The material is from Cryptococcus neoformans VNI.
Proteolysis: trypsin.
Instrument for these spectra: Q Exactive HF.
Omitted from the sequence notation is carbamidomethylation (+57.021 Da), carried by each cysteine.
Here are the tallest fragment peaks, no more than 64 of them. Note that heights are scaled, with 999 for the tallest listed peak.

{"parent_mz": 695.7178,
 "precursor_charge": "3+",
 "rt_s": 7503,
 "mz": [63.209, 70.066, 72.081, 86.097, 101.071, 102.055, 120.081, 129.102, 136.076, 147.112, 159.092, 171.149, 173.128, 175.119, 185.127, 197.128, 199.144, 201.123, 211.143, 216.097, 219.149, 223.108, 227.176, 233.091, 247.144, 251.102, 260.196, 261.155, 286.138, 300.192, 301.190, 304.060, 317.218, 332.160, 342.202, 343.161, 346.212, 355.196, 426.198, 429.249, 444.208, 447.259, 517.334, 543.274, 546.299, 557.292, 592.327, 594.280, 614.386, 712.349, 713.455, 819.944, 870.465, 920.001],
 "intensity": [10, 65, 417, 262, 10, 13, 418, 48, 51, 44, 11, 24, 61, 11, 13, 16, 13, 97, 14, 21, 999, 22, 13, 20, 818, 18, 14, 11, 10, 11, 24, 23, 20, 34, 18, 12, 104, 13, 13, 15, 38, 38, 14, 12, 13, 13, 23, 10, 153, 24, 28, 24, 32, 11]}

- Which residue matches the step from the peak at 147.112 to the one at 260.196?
  The peaks are 113.084 apart, matching leucine or isoleucine (L/I) with residue mass 113.084.

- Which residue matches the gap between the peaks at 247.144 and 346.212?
  Delta = 99.068; match: valine (V) (residue mass 99.068).

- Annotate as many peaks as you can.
  147.112 y1 +K, 260.196 y2 +L, 317.218 y3 +G, 517.334 y5 +SL, 614.386 y6 +P, 713.455 y7 +V, 592.327 y11^2, 819.944 y16^2, 870.465 y17^2 +T, 920.001 y18^2 +V, 247.144 b2 +FV, 346.212 b3 +V, 447.259 b4 +T, 129.102 y1-18, 300.192 y3-17, 429.249 b4-18, 219.149 a2, 171.149 internal VV-28, 173.128 internal VT-28, 197.128 internal VP, 199.144 internal VV, 201.123 internal VT, 286.138 internal ADV, 343.161 internal GADV, 355.196 internal AVPS, 70.066 P immonium, 72.081 V immonium, 86.097 L/I immonium, 120.081 F immonium

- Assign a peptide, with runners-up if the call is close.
  #1 FVVTGADVIHDFAVPSLGLK 0.99